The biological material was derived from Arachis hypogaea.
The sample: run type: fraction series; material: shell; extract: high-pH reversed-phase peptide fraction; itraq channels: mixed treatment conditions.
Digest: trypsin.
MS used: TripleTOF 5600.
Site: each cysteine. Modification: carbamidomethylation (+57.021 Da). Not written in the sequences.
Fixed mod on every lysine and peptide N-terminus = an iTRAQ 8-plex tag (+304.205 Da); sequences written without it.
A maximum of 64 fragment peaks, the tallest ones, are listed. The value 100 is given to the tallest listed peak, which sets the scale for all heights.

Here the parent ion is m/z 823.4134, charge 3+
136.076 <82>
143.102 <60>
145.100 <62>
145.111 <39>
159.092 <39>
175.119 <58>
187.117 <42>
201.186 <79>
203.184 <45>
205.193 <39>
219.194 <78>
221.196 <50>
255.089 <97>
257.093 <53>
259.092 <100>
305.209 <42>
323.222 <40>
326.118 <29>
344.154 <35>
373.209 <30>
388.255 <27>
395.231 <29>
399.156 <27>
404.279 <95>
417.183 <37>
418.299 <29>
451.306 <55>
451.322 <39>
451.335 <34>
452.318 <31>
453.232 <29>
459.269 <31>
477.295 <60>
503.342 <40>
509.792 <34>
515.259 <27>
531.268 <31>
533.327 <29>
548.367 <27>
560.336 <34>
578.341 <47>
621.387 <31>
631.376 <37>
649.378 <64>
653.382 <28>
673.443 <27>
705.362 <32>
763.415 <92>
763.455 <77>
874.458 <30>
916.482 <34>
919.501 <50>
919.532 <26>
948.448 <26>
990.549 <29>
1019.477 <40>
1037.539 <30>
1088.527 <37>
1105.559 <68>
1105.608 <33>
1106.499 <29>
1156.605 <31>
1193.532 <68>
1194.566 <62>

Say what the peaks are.
175.119 [y(1)], 453.232 [y(3)], 948.448 [y(7)], 1019.477 [y(8)], 1106.499 [y(9)], 1193.532 [y(10)], 477.295 [b(2)], 578.341 [b(3)], 649.378 [b(4)], 763.415 [b(5)], 990.549 [b(7)], 1105.559 [b(8)], 560.336 [b(3)-H2O], 631.376 [b(4)-H2O], 1088.527 [b(8)-NH3], 621.387 [a(4)], 305.209 [cleaved tag]

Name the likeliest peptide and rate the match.
TATANLNDAVSSASFNFMFR 0.99